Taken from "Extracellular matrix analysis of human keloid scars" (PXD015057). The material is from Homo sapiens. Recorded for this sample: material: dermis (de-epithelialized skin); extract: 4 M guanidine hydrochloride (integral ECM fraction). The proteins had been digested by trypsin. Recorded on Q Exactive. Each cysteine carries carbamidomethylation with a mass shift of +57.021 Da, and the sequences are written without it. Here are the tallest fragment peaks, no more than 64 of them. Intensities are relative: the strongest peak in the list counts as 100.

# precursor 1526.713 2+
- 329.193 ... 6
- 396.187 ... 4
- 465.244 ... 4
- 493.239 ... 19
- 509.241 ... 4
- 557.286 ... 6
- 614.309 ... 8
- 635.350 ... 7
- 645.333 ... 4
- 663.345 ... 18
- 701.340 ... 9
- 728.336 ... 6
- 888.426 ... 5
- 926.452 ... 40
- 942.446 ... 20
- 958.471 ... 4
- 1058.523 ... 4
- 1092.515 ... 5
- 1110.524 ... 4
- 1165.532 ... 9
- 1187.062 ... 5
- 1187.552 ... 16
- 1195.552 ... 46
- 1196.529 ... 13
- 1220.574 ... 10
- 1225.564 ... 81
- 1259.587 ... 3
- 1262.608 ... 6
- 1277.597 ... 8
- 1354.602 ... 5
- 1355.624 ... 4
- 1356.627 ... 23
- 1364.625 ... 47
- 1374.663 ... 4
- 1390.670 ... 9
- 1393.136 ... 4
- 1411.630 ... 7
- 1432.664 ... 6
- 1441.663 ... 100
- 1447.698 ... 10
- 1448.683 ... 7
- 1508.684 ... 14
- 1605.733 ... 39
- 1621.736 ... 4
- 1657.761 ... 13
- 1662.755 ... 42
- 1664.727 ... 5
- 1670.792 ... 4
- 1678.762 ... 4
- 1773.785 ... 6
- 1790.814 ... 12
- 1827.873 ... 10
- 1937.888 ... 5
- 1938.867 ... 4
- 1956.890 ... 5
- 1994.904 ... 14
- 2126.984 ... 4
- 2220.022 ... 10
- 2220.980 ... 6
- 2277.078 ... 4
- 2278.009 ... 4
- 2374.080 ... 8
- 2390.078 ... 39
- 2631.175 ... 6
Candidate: GLPGPP[Oxidation]GAP[Oxidation]GPQGFQGPPGEP[Oxidation]GEPGASGPMGPR
Estimated probability: 0.65
Not ruled out: other (0.35)
Peak identities: y31^2 1441.663 | y13 1225.564 | y29^2 1364.625 | y25^2 1195.552 | y18 1662.755 | y10 926.452 | y17 1605.733 | y25 2390.078 | PGPP[Oxidation]GA internal 493.239 | b8 663.345 | y21 1994.904 | y16 1508.684 | y19 1790.814 | b20 1827.873 | b16 1447.698 | y23 2220.022 | b15 1390.670 | y7 701.340 | y6 614.309 | a8 635.350 | y15 1411.630 | y19-NH3 1773.785 | y3 329.193 | y28 2631.175 | y31-H2O^2 1432.664 | y5 557.286 | b14 1262.608 | y14 1354.602 | y20 1937.888 | y29-H2O^2 1355.624 | y23^2 1110.524 | P[Oxidation]GPQ internal 396.187 | y30^2 1393.136 | b12 1058.523 | b8-H2O 645.333 | b23 2126.984 | y27^2 1259.587